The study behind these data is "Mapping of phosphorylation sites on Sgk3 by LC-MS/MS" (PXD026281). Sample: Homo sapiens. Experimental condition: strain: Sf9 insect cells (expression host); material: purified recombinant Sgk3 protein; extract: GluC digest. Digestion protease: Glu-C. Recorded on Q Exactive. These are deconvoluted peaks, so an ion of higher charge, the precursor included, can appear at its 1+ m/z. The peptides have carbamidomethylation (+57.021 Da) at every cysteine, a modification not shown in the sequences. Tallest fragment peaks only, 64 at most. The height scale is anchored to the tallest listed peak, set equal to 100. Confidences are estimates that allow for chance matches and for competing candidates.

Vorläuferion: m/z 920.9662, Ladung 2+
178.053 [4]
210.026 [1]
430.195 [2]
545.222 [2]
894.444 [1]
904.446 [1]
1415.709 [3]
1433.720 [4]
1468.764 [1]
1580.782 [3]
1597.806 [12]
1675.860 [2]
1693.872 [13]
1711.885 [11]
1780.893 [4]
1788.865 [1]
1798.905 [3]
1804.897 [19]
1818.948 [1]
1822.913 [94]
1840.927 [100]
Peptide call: KDRQNRLGAKEDFLE + a sodium ion in place of a proton (+21.982 Da) (site open) (0.40); else anything else (0.60)
Neutral mass: 1839.918 Da
Assigned peaks: 545.22 y4, 1415.71 b12-18, 1433.72 b12, 1580.78 b13, 1597.81 y13, 1675.86 b14-18, 1693.87 b14, 1840.93 precursor